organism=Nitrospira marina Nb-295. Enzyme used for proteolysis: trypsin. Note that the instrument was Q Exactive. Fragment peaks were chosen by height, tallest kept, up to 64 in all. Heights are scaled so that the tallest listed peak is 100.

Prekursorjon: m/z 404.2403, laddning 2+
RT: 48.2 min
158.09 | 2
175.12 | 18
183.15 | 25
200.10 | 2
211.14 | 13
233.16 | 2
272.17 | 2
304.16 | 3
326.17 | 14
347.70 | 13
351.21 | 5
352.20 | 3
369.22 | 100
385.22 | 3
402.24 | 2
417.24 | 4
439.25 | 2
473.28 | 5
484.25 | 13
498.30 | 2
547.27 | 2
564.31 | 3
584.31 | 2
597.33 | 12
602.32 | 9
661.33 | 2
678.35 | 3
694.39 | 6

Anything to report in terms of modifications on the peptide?
Nope.

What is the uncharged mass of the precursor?
806.466 Da [(m/z − 1.00728) × 2].

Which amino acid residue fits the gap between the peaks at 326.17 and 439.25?
That is a gap of 113.08, so it matches leucine or isoleucine (L/I) (residue mass 113.08).

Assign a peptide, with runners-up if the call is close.
DIPLPPR
Posterior probability: 85%
Alternative assignments: none of these - 15%

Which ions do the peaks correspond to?
* 175.12 = y1
* 272.17 = y2
* 369.22 = y3
* 326.17 = b3
* 439.25 = b4
* 158.09 = y1-NH3
* 351.21 = y3-H2O
* 352.20 = y3-NH3
* 183.15 = int(IP-CO)
* 211.14 = int(IP)

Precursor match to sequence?
Computed m/z 404.2398, giving +1.2 ppm error.